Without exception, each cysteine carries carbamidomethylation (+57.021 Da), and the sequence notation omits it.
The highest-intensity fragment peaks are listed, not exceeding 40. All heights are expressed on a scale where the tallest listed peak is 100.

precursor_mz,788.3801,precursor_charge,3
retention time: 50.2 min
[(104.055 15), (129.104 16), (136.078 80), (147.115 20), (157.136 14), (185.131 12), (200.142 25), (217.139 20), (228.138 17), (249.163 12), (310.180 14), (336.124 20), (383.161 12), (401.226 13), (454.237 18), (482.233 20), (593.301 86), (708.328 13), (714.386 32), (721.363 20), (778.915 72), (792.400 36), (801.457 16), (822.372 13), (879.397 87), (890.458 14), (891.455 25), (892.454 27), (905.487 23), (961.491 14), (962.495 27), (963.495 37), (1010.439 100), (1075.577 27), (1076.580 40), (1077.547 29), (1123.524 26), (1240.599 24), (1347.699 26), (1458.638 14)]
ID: NKDYSIAIN[+0.9840]GYIMGNDPDAYK, probability 95%
Calculated monoisotopic mass: 2362.0787 Da
Error: +16.8 ppm
Backbone bonds with an ion: 12 of 20
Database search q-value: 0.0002
Precursor neutral mass: 2362.118 Da
Order taken from the database: N1-I6, N9-G10, P17-A19
Marked peaks:
1010.439,y9
879.397,y8
593.301,y5
136.078,immonium Y
792.400,b7
1077.547,b10
1123.524,y10
1240.599,b11
905.487,b8
336.124,int N[+0.9840]GY
721.363,b6
147.115,y1
129.104,y1-H2O
104.055,immonium M
1458.638,y13
310.180,y2
157.136,int IA-CO
708.328,y6
822.372,y7
185.131,int IA

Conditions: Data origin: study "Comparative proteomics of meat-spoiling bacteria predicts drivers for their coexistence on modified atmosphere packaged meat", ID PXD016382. Sample conditions: material: bacterial cells; medium: meat simulation medium; time: exponential growth phase. The peptides come from proteins digested with trypsin. MS2 spectra: HCD, acquired on Q Exactive HF-X.